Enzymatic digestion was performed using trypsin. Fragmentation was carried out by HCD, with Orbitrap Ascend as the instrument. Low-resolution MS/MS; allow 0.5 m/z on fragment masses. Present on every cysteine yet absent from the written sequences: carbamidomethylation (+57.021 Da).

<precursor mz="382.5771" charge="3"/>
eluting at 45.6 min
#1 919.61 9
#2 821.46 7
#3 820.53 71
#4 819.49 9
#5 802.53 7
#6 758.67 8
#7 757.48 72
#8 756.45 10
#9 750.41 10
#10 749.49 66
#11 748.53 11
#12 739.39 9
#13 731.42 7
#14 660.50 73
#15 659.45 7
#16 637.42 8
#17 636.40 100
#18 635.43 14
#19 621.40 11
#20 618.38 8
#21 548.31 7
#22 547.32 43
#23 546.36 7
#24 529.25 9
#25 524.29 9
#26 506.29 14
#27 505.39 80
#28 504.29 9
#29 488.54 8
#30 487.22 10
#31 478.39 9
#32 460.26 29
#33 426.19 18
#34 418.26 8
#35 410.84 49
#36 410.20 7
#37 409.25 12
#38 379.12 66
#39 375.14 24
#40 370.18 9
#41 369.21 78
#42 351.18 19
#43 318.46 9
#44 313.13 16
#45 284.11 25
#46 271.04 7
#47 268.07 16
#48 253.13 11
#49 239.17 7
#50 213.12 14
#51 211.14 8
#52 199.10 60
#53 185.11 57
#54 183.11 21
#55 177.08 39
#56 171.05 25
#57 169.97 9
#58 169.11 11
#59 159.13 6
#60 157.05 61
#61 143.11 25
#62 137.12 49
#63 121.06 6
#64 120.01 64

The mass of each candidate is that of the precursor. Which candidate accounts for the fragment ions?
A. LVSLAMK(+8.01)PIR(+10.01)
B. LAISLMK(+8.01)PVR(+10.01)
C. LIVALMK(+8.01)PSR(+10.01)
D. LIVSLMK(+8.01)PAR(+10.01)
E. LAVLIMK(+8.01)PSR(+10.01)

Final answer: C, LIVALMK(+8.01)PSR(+10.01). For the b and y ions, the match counts are 2 for A, 2 for B, 12 for C, 6 for D and 9 for E.

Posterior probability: 0.99
Annotated peaks: 185.11 -> y(1), 369.21 -> y(3), 505.39 -> y(4), 636.40 -> y(5), 213.12 -> y(5)^3, 749.49 -> y(6), 375.14 -> y(6)^2, 820.53 -> y(7), 410.84 -> y(7)^2, 919.61 -> y(8), 460.26 -> y(8)^2, 618.38 -> y(5)-18, 731.42 -> y(6)-18, 802.53 -> y(7)-18, 199.10 -> a(2) or b(4)^2, 370.18 -> y(3) 13C, 506.29 -> y(4) 13C, 637.42 -> y(5) 13C, 750.41 -> y(6) 13C, 821.46 -> y(7) 13C